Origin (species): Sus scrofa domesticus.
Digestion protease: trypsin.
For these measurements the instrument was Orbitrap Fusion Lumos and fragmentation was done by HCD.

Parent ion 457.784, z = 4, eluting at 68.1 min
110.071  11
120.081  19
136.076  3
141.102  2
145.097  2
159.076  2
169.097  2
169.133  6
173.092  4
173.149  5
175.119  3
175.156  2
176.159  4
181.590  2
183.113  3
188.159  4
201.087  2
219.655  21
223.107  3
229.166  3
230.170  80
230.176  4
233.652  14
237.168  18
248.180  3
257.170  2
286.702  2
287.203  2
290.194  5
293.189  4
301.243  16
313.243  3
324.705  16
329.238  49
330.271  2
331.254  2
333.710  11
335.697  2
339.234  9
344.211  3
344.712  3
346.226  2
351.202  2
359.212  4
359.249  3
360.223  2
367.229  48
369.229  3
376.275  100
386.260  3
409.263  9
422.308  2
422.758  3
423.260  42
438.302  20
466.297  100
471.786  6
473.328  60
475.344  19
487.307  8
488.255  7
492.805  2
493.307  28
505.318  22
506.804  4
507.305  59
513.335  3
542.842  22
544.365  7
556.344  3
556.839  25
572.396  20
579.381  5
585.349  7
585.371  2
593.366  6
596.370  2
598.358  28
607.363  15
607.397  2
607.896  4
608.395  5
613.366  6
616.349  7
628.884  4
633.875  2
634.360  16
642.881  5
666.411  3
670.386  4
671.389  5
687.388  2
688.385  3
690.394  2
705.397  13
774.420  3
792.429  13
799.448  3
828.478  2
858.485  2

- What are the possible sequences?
  (tmt)-EEK(tmt)PAVTAAPK(tmt)
Probability correct: 0.99

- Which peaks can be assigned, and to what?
  230.17 intact tag | 237.17 y2++ | 359.21 b1 | 359.25 y1-NH3 | 376.28 y1 | 423.26 b3++ | 471.79 b4++ | 473.33 y2 | 488.26 b2 | 507.31 b5++ | 544.37 y3 | 556.84 b6++ | 598.36 b7-H2O++ | 607.36 b7++ | 633.88 b8-H2O++ | 642.88 b8++
Looks chimeric with: (tmt)-VHLSAEEK(tmt) [z=3] - 466.30 b2 | 505.32 y2 | 579.38 b3 | 634.36 y3 | 666.41 b4 | 705.40 y4 | 792.43 y5